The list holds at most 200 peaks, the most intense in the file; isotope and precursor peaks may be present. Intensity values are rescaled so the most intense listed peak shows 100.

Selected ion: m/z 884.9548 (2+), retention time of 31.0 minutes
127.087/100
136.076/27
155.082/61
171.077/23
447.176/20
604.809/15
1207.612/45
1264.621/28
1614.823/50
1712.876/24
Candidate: GPPGPVGPP(ox)GLAGPPGESGR (very weak, 20%); else GPPGPVGPPGLAGPP(ox)GESGR (very weak, 20%); else other (weak, 60%)
Positional isomers that this scan does not fully resolve.
Peak assignments for the leading candidate: 1207.612 y13; 1264.621 y14; 1614.823 y18; 155.082 b2; 127.087 a2; 171.077 int(P(ox)G)

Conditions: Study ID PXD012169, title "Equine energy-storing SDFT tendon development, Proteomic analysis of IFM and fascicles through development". Sampled organism(s): Equus caballus. The sample: material: superficial digital flexor tendon fascicles; time: 1-2 years. The protein sample was treated with trypsin for digestion. The measurements were made on Q Exactive.